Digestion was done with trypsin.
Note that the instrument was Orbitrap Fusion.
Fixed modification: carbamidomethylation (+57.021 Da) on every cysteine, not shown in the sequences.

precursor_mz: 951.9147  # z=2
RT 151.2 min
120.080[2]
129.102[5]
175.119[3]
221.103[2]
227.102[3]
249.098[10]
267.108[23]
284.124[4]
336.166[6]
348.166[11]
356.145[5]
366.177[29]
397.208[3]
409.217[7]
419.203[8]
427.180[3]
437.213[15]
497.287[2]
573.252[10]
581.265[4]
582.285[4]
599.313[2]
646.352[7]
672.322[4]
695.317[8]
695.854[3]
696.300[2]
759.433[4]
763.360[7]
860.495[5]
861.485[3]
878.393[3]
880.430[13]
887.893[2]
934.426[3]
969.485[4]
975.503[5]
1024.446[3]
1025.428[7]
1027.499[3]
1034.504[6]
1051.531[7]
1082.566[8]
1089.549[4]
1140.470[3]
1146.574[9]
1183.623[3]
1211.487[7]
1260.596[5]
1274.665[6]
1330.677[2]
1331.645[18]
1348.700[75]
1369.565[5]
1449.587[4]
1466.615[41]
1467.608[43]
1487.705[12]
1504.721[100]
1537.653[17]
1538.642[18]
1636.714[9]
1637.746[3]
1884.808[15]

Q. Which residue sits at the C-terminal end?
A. Arginine, i.e. R.

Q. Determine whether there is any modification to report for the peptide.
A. No, none to report.

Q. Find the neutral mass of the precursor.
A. M = (m/z − 1.00728) × 2 = 1901.815 Da.

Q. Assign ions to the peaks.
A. 1467.61 y14+i, 1466.62 y14, 366.18 b3, 267.11 b2, 1537.65 y15, 437.21 b4, 348.17 b3-18, 249.10 b2-18, 1636.71 y16, 695.32 y6, 419.20 b4-18, 1025.43 y9, 1211.49 y11, 409.22 y3, 763.36 b8, 1369.57 y13, 1449.59 y14-17, 581.27 y5, 878.39 b9, 1140.47 y10, 175.12 y1, 120.08 imm F

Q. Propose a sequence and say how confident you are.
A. {"EHVAPSAADTNDNGDFSR": "99%"}

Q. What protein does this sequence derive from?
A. Extracellular solute-binding protein (FOC40_02760, A0A857A5Y4), residues 260 to 277; number of other genes with the same peptide: 3.

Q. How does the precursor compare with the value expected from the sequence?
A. Calc. m/z 951.9143, error +0.4 ppm.

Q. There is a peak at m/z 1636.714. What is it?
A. You are looking at y16 at m/z 1636.714, which corresponds to the last 16 residues (VAPSAADTNDNGDFSR), charge 1+.

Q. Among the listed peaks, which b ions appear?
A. b2, b3, b4, b8 and b9.